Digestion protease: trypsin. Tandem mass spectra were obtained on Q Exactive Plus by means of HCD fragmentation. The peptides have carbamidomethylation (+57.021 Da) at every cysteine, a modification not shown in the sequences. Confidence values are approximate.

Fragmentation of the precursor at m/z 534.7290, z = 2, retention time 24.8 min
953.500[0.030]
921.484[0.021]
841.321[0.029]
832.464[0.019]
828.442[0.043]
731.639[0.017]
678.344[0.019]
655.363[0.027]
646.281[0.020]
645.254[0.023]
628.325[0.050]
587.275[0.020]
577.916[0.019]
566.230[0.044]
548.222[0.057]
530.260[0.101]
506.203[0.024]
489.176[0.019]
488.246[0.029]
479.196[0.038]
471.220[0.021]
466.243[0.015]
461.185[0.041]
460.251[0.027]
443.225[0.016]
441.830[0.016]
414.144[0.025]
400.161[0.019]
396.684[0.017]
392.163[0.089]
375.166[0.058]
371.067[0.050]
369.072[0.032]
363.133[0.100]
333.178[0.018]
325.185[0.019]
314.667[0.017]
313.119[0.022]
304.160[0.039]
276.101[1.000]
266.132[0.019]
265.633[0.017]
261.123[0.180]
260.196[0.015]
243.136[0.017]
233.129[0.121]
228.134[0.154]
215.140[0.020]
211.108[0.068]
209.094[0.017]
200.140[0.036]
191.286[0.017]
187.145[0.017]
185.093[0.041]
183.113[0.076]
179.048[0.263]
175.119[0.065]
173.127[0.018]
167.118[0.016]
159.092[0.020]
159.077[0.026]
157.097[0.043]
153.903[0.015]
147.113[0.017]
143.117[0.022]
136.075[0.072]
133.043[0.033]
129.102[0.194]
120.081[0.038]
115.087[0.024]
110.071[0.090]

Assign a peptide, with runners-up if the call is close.
- INPYMSSPC (prob. 99%)

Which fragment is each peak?
mz,ion
179.048,y1 +C
276.101,y2 +P
363.133,y3 +S
841.321,y7
228.134,b2 +IN
325.185,b3 +P
488.246,b4 +Y
211.108,b2-NH3
471.220,b4-NH3
200.140,a2
157.097,int SP-CO
185.093,int SP
233.129,int PY-CO
261.123,int PY
375.166,int NPY
392.163,int PYM
479.196,int PYMS
506.203,int NPYM
566.230,int PYMSS
133.043,Imm-C(cam)
136.075,Imm-Y